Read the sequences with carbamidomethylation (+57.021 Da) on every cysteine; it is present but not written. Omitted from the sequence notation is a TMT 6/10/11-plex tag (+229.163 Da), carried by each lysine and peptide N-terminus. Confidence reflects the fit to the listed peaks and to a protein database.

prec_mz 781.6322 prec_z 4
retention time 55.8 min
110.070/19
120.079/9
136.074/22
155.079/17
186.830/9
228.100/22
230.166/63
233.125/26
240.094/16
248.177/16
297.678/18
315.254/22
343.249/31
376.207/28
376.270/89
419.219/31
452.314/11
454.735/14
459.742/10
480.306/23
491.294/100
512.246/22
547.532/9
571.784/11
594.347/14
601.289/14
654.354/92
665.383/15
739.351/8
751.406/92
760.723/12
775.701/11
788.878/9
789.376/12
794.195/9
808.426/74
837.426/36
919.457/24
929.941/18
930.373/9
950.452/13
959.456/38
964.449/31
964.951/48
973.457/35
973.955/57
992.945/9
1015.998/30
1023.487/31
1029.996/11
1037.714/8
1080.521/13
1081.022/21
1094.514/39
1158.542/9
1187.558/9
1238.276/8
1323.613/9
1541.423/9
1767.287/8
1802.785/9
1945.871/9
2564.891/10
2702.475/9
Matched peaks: y1 (376.270), y2 (491.294), y3 (654.354), y4 (751.406), y4 2+ (376.207), y5 (808.426), y18 3+ (739.351), b1 (343.249), b2 (480.306), b4 (594.347), b4 2+ (297.678), b5 (665.383), b7 (837.426), b7 2+ (419.219), b8 2+ (454.735), b9 (1023.487), b9 2+ (512.246), b13 2+ (788.878), b16 3+ (601.289), b17 2+ (929.941), b18 2+ (973.457), b19 2+ (1029.996), b20 2+ (1094.514), b21 2+ (1158.542), y6-NH3 (919.457), y6-H2O 2+ (459.742), b18-H2O 2+ (964.449), b18-NH3 2+ (964.951), a1 (315.254), a2 (452.314), int GP (155.079), immonium H (110.070), immonium F (120.079), immonium Y (136.074), intact tag (230.166), b13 2+ isotope (789.376), b18 2+ isotope (973.955)
Rank 1: LHGGAGDADFSYRGPAGSIEQGPYDK
Certainty: firm
Calculated mass: 3122.5463 Da
Mass error: -14.9 ppm
Matched intensity: 77%
Backbone bonds with an ion: 18 of 25
Source protein: Chloride channel CLIC-like protein 1 (Clcc1, Q99LI2)
Order taken from the database: G6-D7, F10-R13, G14-A16

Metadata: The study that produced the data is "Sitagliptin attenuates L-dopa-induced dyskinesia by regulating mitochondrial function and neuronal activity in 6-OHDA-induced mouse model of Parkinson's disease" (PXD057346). The analysed material came from Mus musculus. The sample: run type: fraction series; material: striatum; mixed conditions: vehicle + L-dopa and sitagliptin + L-dopa; fraction: fraction 05. The protein sample was treated with trypsin for digestion. Instrument: Orbitrap Exploris 240 (fragmentation by HCD).